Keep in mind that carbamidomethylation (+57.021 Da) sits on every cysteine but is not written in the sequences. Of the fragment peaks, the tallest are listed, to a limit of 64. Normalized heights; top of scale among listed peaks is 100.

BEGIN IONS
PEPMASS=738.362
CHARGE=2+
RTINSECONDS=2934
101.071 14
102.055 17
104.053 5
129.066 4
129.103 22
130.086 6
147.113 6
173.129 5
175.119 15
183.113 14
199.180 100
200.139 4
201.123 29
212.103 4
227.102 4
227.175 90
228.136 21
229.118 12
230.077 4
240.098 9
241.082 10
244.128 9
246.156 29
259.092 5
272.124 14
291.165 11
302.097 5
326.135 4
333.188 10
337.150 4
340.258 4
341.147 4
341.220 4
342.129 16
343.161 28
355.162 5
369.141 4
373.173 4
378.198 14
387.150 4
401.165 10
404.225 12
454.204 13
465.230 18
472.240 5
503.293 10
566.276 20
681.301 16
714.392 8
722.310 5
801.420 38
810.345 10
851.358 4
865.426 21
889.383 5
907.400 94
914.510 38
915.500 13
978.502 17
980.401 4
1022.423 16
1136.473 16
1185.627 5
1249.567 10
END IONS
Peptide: LLLNDPEDTSSGSK - near certain
Mods: none
Formula: C61H102N16O26
Species: Homo sapiens
Order not shown by the fragments: G12-S13
Interpreted peaks:
| m/z | ion |
|---|---|
| 102.06 | E immonium |
| 129.10 | y1-18 |
| 130.09 | y1-17 |
| 147.11 | y1 |
| 199.18 | a2 |
| 200.14 | int(LN-28) |
| 227.10 | int(PE) |
| 227.18 | b2 |
| 228.14 | int(LN) |
| 230.08 | int(ND) |
| 291.17 | y3 |
| 340.26 | b3 |
| 341.22 | int(LLN) |
| 342.13 | int(DPE) |
| 343.16 | int(LND) |
| 378.20 | y4 |
| 454.20 | y9(2+) |
| 465.23 | y5 |
| 566.28 | y6 |
| 681.30 | y7 |
| 810.35 | y8 |
| 889.38 | y9-18 |
| 907.40 | y9 |
| 1022.42 | y10 |
| 1136.47 | y11 |
| 1249.57 | y12 |

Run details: organism=Homo sapiens. The study characterises protein phosphorylation changes in human primary macrophages infected with influenza A virus (H3N2 Udorn) for 6 hours, compared with uninfected cells. Digested lysates were fractionated by strong cation exchange, and the fractions were phosphopeptide-enriched and analysed by LC-MS/MS. HEPES/NP-40 lysis, reduction, alkylation, in-solution trypsin digestion, C18 desalting, SCX fractionation, Fe-IMAC phosphopeptide enrichment; EASY-nLC C18 nano-LC on a Q Exactive, positive-mode DDA top-10 HCD, 110 min gradient. Sample details: material: primary macrophages; treatment: influenza A virus infection (H3N2 Udorn); time: 6 h; extract: phosphopeptide enrichment (iron affinity); method: Q Exactive positive DDA top10 HCD, 110 min gradient. Tandem mass spectra were obtained by HCD.